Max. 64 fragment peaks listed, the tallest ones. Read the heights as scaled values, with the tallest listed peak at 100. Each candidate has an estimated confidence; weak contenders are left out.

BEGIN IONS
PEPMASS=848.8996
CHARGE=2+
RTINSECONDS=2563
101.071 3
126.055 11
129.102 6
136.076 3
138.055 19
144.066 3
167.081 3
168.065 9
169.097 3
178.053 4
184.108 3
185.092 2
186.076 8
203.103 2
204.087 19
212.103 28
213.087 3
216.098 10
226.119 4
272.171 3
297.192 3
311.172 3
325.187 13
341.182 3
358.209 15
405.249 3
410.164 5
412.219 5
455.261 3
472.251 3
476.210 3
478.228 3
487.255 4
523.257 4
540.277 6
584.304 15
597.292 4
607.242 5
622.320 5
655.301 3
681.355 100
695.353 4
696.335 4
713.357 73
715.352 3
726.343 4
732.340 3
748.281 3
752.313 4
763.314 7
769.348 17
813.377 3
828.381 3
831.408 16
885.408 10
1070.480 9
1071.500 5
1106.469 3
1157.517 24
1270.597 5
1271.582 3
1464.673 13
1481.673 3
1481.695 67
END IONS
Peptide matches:
1. TNPNLSGQGDPGSNPNK, high
PTMs: none
Formula: C68H109N23O28
Explained intensity: 50%
Protein: Heterogeneous nuclear ribonucleoprotein L (Hnrnpl, Q8R081)
Protein positions: 283-299
Taxon: Mus musculus
Residues the ladder does not order: T1-N2, P3-N4, G7-Q8, P11-S13, P15-K17
Peaks accounted for: imm Q = 101.071 | y(1)-H2O = 129.102 | int. NP-CO = 184.108 | int. DP-CO = 185.092 | int. NP = 212.103 | int. DP = 213.087 | b(2) = 216.098 | int. PNL = 325.187 | y(3)-NH3 = 341.182 | y(3) = 358.209 | b(4)-NH3 = 410.164 | int. PNLS = 412.219 | y(4) = 472.251 | b(5) = 540.277 | y(7)-H2O = 695.353 | y(7)-NH3 = 696.335 | y(7) = 713.357 | y(15)-H2O++ = 732.340 | y(8) = 828.381 | y(9) = 885.408 | y(11) = 1070.480 | y(12) = 1157.517 | y(13) = 1270.597 | y(15)-NH3 = 1464.673 | y(15) = 1481.695

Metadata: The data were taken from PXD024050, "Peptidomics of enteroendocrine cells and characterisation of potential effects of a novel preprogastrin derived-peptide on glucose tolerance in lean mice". Sample organism: Mus musculus. Prep note: protease digestion skipped. The instrument was Q Exactive.